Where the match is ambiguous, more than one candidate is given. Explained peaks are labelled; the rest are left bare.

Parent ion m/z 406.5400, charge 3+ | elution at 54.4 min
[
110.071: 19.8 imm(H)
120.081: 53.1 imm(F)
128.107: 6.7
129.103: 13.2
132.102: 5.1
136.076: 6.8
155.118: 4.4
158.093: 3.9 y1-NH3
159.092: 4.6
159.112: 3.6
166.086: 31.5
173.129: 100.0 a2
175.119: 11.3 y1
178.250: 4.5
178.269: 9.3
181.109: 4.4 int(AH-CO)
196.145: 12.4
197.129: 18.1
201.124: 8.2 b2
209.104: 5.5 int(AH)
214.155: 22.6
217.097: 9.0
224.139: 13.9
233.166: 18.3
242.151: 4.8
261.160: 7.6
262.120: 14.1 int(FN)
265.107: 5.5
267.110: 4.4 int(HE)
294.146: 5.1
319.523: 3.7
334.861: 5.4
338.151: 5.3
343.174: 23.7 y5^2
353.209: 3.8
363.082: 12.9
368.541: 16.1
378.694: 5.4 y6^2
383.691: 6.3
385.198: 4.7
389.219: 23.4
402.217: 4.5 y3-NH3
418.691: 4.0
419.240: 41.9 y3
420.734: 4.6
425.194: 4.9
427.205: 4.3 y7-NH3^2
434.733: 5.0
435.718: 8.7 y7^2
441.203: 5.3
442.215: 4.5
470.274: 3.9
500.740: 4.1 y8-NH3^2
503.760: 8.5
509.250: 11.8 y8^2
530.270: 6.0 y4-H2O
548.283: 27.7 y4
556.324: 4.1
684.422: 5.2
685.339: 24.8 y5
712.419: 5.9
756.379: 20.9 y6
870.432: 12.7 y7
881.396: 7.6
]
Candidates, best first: {"TVFNAHEPFR": 0.99}
Error: -0.6 ppm
Intensity explained: 54%
Bonds covered: 7 of 9
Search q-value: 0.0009
Taxon: Homo sapiens
Neutral mass: 1216.598 Da
Stretches of unproven order: T1-V2, P8-F9

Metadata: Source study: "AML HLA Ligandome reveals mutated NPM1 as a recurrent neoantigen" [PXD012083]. Sampled organism(s): Homo sapiens. No protease was added before measurement. Spectra were acquired by HCD fragmentation.